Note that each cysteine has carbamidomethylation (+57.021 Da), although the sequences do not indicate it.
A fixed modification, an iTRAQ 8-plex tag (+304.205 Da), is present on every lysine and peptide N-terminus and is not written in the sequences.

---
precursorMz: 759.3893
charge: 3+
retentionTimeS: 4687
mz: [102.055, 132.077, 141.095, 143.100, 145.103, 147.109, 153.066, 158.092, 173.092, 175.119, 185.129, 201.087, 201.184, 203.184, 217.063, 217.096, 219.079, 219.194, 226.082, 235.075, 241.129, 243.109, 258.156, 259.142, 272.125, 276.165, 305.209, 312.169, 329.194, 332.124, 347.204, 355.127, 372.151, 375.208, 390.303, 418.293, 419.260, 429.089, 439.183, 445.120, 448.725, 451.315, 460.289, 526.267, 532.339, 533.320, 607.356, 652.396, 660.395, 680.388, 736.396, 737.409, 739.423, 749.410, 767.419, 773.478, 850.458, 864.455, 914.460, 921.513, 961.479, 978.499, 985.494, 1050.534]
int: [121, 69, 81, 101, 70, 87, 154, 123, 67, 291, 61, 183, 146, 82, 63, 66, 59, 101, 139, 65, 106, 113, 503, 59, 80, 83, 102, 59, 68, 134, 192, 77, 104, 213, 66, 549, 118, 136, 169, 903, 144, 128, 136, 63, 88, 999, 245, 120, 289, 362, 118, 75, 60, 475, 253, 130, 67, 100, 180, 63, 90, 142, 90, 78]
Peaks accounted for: E immonium at 102.055 | y1-NH3 at 158.092 | int AT at 173.092 | y1 at 175.119 | int AL at 185.129 | int AE at 201.087 | int SM(+15.99)-H2O at 217.063 | int M(+15.99)A at 219.079 | int SM(+15.99) at 235.075 | int NQ at 243.109 | y2-H2O at 258.156 | y2-NH3 at 259.142 | int AEA at 272.125 | y2 at 276.165 | tag ion at 305.209 | y3-H2O at 329.194 | y3 at 347.204 | int NQE at 372.151 | a1 at 390.303 | b1 at 418.293 | y4 at 460.289 | b2 at 533.320 | y5 at 607.356 | a3 at 652.396 | b3 at 680.388 | y6 at 736.396 | y6 M+1 at 737.409 | a4 at 739.423 | b4-H2O at 749.410 | b4 at 767.419 | b5-CH4SO at 850.458 | y7 at 864.455 | b5 at 914.460 | y8-NH3 at 961.479 | y8 at 978.499 | b6 at 985.494 | b7-CH4SO at 1050.534
Rank 1: LDFSM(+15.99)AEALNQEFLATR
Confidence in the match: 0.99
Theoretical neutral mass: 2275.1461 Da | Precursor error: -0.0 ppm | Intensity explained: 63% | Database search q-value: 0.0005 | Neutral mass: 2275.146 Da

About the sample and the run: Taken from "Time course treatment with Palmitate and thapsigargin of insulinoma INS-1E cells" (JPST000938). Sample organism: Rattus rattus. The sample: material: INS-1E insulinoma cells; strain: INS-1E. Proteins were digested with trypsin. MS instrument: LTQ Orbitrap Velos | fragmentation: HCD.